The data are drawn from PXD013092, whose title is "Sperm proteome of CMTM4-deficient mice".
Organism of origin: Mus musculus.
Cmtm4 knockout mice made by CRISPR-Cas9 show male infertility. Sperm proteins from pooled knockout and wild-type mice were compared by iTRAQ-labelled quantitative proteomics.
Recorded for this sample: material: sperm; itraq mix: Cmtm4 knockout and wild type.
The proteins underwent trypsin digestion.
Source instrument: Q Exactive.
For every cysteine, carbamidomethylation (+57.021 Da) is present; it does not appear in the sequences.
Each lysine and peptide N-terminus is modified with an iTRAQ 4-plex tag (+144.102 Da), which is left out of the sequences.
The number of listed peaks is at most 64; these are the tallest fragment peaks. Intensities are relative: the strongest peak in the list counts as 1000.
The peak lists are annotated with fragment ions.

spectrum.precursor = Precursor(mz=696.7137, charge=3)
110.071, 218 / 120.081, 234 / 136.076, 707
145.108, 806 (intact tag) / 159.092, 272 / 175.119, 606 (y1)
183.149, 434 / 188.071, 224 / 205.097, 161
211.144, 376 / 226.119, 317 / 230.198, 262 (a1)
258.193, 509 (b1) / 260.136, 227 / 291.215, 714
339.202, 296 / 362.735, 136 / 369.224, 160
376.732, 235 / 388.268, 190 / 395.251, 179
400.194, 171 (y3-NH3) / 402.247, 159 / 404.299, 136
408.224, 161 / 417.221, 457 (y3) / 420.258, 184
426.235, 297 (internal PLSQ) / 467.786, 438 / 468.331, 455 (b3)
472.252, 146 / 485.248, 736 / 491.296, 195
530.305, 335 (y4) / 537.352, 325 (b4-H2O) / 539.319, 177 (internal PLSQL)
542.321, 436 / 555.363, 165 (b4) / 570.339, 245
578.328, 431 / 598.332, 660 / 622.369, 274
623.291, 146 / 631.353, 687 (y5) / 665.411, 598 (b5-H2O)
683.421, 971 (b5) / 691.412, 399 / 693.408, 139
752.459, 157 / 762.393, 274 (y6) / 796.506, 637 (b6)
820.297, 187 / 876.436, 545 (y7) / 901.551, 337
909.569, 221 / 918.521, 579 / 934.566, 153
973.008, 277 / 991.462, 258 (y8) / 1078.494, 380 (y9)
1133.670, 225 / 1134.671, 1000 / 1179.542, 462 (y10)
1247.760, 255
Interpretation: IPLSQLLTSDNMTINQR
Conf.: near certain, 99%
Also possible: none close
PTMs: only the fixed ones; Error: +1.2 ppm; Share of listed intensity explained: 41%; Bond coverage: 14 of 16; From protein: Extended synaptotagmin-2 (Esyt2, Q3TZZ7); Position in protein: 542-558; Precursor neutral mass: 2087.119 Da; Order not shown by the fragments: P2-L3, N15-Q16